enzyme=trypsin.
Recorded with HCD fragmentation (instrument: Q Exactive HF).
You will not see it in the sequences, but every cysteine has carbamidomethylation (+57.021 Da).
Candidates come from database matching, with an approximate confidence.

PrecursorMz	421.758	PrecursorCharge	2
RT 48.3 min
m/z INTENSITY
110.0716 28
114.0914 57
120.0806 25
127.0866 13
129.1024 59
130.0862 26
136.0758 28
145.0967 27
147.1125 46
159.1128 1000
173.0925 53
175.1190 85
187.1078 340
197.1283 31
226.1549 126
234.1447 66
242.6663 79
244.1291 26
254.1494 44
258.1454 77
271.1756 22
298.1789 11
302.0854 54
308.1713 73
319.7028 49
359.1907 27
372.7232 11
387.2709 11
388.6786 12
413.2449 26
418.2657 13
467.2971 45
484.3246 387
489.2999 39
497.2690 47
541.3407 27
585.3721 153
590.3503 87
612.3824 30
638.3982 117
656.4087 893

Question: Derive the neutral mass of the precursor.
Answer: 841.501 Da, the result of (m/z minus 1.00728) times 2.

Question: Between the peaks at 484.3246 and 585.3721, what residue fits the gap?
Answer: Spacing 101.0475 -> threonine (T), residue mass 101.0477.

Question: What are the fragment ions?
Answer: 159.1128: a2, 656.4087: y6, 484.3246: y4, 187.1078: b2, 585.3721: y5, 638.3982: y6-H2O, 175.1190: y1, 242.6663: y4 2+, 258.1454: b3, 173.0925: int AT, 319.7028: y6-H2O 2+, 467.2971: y4-NH3, 197.1283: int PV, 145.0967: int AT-CO, 359.1907: b4, 413.2449: precursor-NH3 2+, 271.1756: y2-NH3, 298.1789: int TPV, 387.2709: y3

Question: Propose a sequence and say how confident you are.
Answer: SVATPVLR - 0.99

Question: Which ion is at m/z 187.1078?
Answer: The ion at m/z 187.1078 is b2, corresponding to the first 2 residues (SV), charge 1+.

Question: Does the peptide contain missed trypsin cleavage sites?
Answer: Count: 0.

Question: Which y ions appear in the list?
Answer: y1, y3, y4, y5 and y6.

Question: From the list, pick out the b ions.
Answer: b2, b3 and b4.